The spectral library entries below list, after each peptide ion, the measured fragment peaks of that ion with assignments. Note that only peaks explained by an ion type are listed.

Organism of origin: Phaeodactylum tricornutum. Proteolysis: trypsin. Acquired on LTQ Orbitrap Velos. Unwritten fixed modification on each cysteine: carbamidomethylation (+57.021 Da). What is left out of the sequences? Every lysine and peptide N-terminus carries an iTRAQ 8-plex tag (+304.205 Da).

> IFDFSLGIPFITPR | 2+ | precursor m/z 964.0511
112.087,"113" (immonium R-NH3)
158.092,"67" (y1-NH3)
175.119,"233" (y1)
217.133,"356" (int. PF-CO)
245.128,"651" (int. PF)
255.145,"573" (y2-NH3)
263.103,"93" (int. FD)
272.172,"500" (y2)
356.192,"184" (y3-NH3)
358.212,"311" (int. IPF)
373.218,"133" (y3)
390.299,"281" (a1)
405.216,"92" (int. FSLG)
415.232,"95" (int. GIPF)
418.294,"1000" (b1)
459.260,"282" (int. PFIT)
486.303,"103" (y4)
537.366,"70" (a2)
565.362,"154" (b2)
680.388,"501" (b3)
713.401,"167" (y6-NH3)
730.424,"658" (y6)
799.463,"75" (a4)
827.461,"109" (b4)
896.479,"91" (b5-H2O)
900.533,"292" (y8)
914.489,"106" (b5)
1013.607,"159" (y9)
1084.595,"279" (b7)
1100.646,"215" (y10)
1197.686,"83" (b8)
1247.715,"679" (y11)
1362.738,"255" (y12)
1509.807,"554" (y13)
Estimated confidence: 99%

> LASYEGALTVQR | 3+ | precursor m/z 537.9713
102.054,"149" (immonium E)
136.075,"1000" (immonium Y)
175.118,"206" (y1)
215.138,"41" (int. LT)
286.149,"98" (y2-NH3)
293.114,"69" (int. YE)
303.173,"68" (y2)
305.209,"135" (intact tag)
402.245,"110" (y3)
418.291,"453" (b1)
489.330,"316" (b2)
503.292,"471" (y4)
548.372,"74" (a3)
558.350,"370" (b3-H2O)
576.360,"476" (b3)
616.373,"356" (y5)
687.417,"90" (y6)
721.410,"107" (b4-H2O)
739.424,"134" (b4)
744.435,"554" (y7)
855.459,"97" (y8-H2O)
873.475,"218" (y8)
925.485,"193" (b6)
996.529,"100" (b7)
Estimated confidence: 99%

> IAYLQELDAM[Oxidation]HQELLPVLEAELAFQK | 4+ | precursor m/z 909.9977
102.055,"19" (immonium E)
169.133,"49" (int. PV-CO)
183.077,"21" (int. EA-H2O)
197.128,"72" (int. PV)
201.087,"49" (int. EA)
243.134,"73" (int. EL)
305.209,"38" (intact tag)
310.212,"96" (int. LPV)
314.170,"60" (int. LEA)
330.128,"25" (int. EAE)
363.724,"50" (y3++)
418.296,"27" (b1)
439.254,"211" (int. PVLE)
443.215,"29" (int. LEAE)
451.315,"230" (y1)
510.293,"61" (int. PVLEA)
561.367,"21" (y2-H2O)
562.347,"67" (y2-NH3)
579.373,"213" (y2)
639.334,"113" (int. PVLEAE)
726.442,"415" (y3)
797.480,"318" (y4)
867.451,"37" (b12++)
931.965,"122" (b13++)
988.507,"241" (b14++)
1036.048,"23" (b15-H2O++)
1036.544,"42" (b15-NH3++)
1039.605,"62" (y6)
1045.048,"1000" (b15++)
1110.640,"35" (y7)
1143.110,"303" (b17++)
1199.646,"91" (b18++)
1250.679,"22" (b8)
1264.169,"50" (b19++)
1299.705,"19" (b20++)
1364.214,"66" (b21++)
Estimated confidence: 99%

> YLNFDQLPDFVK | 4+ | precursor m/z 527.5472
136.076,"56" (immonium Y)
185.092,"49" (int. PD-CO)
213.087,"340" (int. PD)
228.134,"51" (int. LN)
244.092,"115" (int. DQ)
262.118,"32" (int. NF)
263.102,"46" (int. FD)
275.695,"65" (y2++)
305.209,"84" (intact tag)
326.170,"25" (int. LPD)
360.155,"148" (int. PDF)
377.146,"34" (int. NFD)
391.161,"78" (int. FDQ)
440.278,"44" (a1)
451.314,"1000" (y1)
455.268,"136" (y5++)
459.221,"31" (int. PDFV)
468.272,"476" (b1)
490.230,"20" (int. LNFD)
504.244,"23" (int. FDQL)
505.203,"39" (int. NFDQ)
511.814,"24" (y6++)
550.383,"229" (y2)
553.364,"25" (a2)
581.356,"232" (b2)
695.399,"295" (b3)
697.458,"71" (y3)
812.476,"64" (y4)
842.470,"59" (b4)
909.529,"232" (y5)
957.493,"114" (b5)
1068.526,"48" (b6-NH3)
1085.553,"229" (b6)
1181.608,"44" (b7-NH3)
1198.637,"146" (b7)
1410.724,"21" (b9)
1411.725,"29" (b9 isotope)
Estimated confidence: 99%